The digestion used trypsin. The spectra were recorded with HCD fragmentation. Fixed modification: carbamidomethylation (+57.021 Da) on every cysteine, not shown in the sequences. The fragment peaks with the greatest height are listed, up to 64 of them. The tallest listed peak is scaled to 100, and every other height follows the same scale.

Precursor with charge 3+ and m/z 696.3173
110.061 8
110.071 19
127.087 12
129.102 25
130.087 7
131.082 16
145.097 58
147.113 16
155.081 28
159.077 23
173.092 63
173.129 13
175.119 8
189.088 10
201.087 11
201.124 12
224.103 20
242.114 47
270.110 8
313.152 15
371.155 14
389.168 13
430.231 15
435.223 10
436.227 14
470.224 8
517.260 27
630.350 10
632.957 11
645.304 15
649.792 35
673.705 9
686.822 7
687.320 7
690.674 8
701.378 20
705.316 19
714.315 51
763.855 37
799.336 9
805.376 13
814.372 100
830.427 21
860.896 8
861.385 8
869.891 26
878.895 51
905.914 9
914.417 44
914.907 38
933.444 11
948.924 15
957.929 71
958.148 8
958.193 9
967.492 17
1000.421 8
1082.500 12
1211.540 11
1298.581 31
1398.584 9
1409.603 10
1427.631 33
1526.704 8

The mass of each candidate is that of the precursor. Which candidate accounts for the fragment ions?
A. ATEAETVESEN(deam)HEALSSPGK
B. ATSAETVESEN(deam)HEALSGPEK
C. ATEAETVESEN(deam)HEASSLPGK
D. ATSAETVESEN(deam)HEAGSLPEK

Candidate B, ATSAETVESEN(deam)HEALSGPEK. A count of matched b and y ions gives 3 for A, 20 for B, 3 for C and 18 for D.

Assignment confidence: 0.98
Peak assignments:
- 110.071: immonium H
- 129.102: y1-H2O
- 130.087: y1-NH3
- 131.082: int(SA-CO)
- 145.097: a2
- 147.113: y1
- 155.081: b2-H2O
- 159.077: int(SA)
- 173.092: b2
- 173.129: int(TV-CO)
- 189.088: int(TS)
- 201.087: int(AE)
- 201.124: int(TV)
- 242.114: b3-H2O
- 313.152: b4-H2O
- 371.155: int(SGPE)
- 389.168: int(TSAE)
- 430.231: y4
- 517.260: y5
- 630.350: y6
- 649.792: y12²⁺
- 701.378: y7
- 705.316: y13-H2O²⁺
- 714.315: y13²⁺
- 763.855: y14²⁺
- 805.376: y15-H2O²⁺
- 814.372: y15²⁺
- 830.427: y8
- 869.891: y16-H2O²⁺
- 878.895: y16²⁺
- 905.914: y17-NH3²⁺
- 914.417: y17²⁺
- 948.924: y18-H2O²⁺
- 957.929: y18²⁺
- 967.492: y9
- 1082.500: y10
- 1211.540: y11
- 1298.581: y12
- 1409.603: y13-H2O
- 1427.631: y13
- 1526.704: y14